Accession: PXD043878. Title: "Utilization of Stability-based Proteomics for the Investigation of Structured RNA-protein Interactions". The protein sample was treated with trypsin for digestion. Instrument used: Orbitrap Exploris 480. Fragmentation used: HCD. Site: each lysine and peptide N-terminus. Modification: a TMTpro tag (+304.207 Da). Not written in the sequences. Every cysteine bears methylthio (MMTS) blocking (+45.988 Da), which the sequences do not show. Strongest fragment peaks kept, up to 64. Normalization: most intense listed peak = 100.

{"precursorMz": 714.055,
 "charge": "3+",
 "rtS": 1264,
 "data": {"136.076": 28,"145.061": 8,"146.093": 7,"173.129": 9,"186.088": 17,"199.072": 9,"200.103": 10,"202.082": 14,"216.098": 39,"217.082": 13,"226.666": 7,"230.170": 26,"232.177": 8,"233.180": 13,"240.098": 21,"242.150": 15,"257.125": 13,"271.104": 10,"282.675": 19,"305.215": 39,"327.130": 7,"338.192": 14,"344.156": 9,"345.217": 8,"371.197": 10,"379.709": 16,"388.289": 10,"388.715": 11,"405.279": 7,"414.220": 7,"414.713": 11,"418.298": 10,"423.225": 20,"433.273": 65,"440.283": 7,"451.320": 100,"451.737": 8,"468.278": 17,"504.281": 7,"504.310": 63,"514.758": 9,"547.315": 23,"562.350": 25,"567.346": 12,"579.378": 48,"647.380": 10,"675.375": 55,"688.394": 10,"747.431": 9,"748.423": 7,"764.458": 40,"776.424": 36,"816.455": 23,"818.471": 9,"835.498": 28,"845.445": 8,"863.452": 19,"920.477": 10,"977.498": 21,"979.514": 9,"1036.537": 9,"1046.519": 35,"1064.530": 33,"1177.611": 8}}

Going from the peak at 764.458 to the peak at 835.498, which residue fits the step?
With a residue mass of 71.037, alanine (A) matches the gap of 71.040.

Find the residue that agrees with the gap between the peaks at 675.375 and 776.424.
A gap of 101.049 fits threonine (T), residue mass 101.048.

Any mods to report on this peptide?
No modifications to list.

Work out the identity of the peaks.
451.320: y1 | 579.378: y2 | 764.458: y4 | 835.498: y5 | 433.273: b1 | 547.315: b2 | 675.375: b3 | 776.424: b4 | 863.452: b5 | 920.477: b6 | 977.498: b7 | 1064.530: b8 | 1177.611: b9 | 562.350: y2-NH3 | 747.431: y4-NH3 | 818.471: y5-NH3 | 845.445: b5-H2O | 1046.519: b8-H2O | 405.279: a1 | 647.380: a3 | 748.423: a4 | 1036.537: a8 | 145.061: SG internal | 186.088: GQ internal | 200.103: QA internal | 202.082: SGG internal | 242.150: LQ internal | 257.125: QQ internal | 344.156: NQT internal | 305.215: whole tag

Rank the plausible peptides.
#1 QNQTSGGSLQAGQQK (0.99)

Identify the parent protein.
Transcription factor Sp1 (SP1, P08047), residues 372 to 386.